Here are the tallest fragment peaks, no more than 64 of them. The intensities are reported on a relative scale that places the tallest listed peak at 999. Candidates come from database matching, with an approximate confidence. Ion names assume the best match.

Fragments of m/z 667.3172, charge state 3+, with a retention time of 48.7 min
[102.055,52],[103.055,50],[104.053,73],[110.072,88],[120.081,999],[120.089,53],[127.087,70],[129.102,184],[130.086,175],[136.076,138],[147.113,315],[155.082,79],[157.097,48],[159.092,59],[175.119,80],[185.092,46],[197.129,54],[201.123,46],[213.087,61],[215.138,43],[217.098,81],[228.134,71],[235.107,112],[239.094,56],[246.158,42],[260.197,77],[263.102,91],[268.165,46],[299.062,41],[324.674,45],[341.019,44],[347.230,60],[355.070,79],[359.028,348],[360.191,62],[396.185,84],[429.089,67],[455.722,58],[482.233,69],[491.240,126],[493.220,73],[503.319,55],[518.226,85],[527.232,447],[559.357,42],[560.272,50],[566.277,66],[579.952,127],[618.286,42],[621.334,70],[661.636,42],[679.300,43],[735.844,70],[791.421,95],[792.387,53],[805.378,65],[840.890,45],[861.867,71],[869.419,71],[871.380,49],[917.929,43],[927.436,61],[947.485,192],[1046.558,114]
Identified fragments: 120.081 = F immonium; 147.113 = y1; 947.485 = y9; 129.102 = y1-H2O; 130.086 = y1-NH3; 579.952 = y17^3; 235.107 = a2; 263.102 = b2; 260.197 = y2; 104.053 = M immonium; 869.419 = y17^2; 735.844 = y14^2; 347.230 = y3; 503.319 = y5; 792.387 = y15^2; 102.055 = E immonium; 268.165 = int GPI; 215.138 = y4-NH3^2; 679.300 = y13^2; 917.929 = y18-H2O^2; 661.636 = precursor-NH3^3
Peptide call: FDGPIISGLDPSMEGVSLK + a calcium ion in place of two protons (+37.947 Da) (site open), 90%
From protein: Complement C1q subcomponent subunit B (C1QB, C0HBS7); Species: Salmo salar

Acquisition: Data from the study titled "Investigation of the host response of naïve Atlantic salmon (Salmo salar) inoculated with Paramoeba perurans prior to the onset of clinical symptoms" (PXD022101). The material is from Salmo salar. Sample conditions: material: blood serum. Protein cleavage by trypsin. Measured on Q Exactive (HCD).